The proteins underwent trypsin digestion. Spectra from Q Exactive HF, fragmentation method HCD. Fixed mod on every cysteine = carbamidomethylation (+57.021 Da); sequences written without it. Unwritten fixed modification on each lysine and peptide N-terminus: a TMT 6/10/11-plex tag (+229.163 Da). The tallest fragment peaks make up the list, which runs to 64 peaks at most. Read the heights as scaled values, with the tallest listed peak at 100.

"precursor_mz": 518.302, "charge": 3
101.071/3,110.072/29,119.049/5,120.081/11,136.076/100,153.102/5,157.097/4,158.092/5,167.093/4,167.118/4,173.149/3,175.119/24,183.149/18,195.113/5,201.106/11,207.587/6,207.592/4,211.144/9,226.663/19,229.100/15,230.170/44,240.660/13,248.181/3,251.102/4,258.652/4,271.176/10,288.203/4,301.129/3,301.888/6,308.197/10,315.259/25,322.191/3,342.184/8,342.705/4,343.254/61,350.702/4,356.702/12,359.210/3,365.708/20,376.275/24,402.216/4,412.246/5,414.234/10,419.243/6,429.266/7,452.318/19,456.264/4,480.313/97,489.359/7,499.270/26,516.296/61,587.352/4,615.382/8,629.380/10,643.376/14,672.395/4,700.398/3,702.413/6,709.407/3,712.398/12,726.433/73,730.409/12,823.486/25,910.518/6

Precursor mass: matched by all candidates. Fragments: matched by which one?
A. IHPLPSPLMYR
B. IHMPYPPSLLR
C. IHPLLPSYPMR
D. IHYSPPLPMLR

IHYSPPLPMLR, choice D. Compare the matched b and y ions: 4 for A, 5 for B, 4 for C and 18 for D.

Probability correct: 0.99
Fragment assignments: imm H at 110.072, imm Y at 136.076, y1-NH3 at 158.092, PP-CO internal at 167.118, y1 at 175.119, PL-CO internal at 183.149, PP internal at 195.113, PM-CO internal at 201.106, PL internal at 211.144, PM internal at 229.100, whole tag at 230.170, b2 2+ at 240.660, YS internal at 251.102, y4 2+ at 258.652, y2-NH3 at 271.176, y2 at 288.203, HY internal at 301.129, PPL internal at 308.197, a1 at 315.259, b3 2+ at 322.191, LPM internal at 342.184, b1 at 343.254, b4-H2O 2+ at 356.702, b4 2+ at 365.708, y3-NH3 at 402.216, y7 2+ at 412.246, b5 2+ at 414.234, y3 at 419.243, a2 at 452.318, b2 at 480.313, y4-NH3 at 499.270, y4 at 516.296, a3 at 615.382, y5 at 629.380, b3 at 643.376, a4 at 702.413, y6-NH3 at 709.407, b4-H2O at 712.398, y6 at 726.433, b4 at 730.409, y7 at 823.486, y8 at 910.518